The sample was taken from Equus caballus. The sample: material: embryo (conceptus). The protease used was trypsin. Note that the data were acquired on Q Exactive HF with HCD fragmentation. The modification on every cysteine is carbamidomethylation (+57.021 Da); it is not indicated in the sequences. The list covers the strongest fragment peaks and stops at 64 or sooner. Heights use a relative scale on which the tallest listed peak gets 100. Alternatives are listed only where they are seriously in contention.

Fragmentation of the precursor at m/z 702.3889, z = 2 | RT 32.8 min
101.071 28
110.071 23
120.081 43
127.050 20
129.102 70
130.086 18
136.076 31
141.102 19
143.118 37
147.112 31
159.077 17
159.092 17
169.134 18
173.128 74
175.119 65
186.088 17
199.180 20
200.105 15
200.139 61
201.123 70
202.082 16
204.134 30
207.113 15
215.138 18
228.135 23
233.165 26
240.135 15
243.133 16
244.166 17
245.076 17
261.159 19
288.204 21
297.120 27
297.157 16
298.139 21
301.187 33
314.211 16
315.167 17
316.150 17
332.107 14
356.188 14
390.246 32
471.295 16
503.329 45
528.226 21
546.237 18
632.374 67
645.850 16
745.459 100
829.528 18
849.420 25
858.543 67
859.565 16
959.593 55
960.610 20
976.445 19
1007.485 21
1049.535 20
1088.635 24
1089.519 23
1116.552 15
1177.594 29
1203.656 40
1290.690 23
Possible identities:
1) LSDETLLEISKR, probability 99%
Modifications: none | Monoisotopic mass: 1402.7668 Da | Precursor error: -2.5 ppm | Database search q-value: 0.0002 | Protein match: Hexokinase-2 (HK2, A2PYL6) | Protein positions: 31-42 | Protein's organism: Equus caballus | Measured neutral mass: 1402.763 Da | Order not fixed by the main ion series: S10-K11
Ion assignments: 745.459 = y6; 173.128 = a2; 201.123 = b2; 632.374 = y5; 858.543 = y7; 175.119 = y1; 959.593 = y8; 503.329 = y4; 1203.656 = y10; 390.246 = y3; 1088.635 = y9; 1290.690 = y11; 298.139 = b3-18; 528.226 = b5-18; 215.138 = internal TL; 546.237 = b5; 316.150 = b3; 245.076 = internal DE; 645.850 = y11^2; 243.133 = internal LE; 471.295 = y8-18^2; 332.107 = internal SDE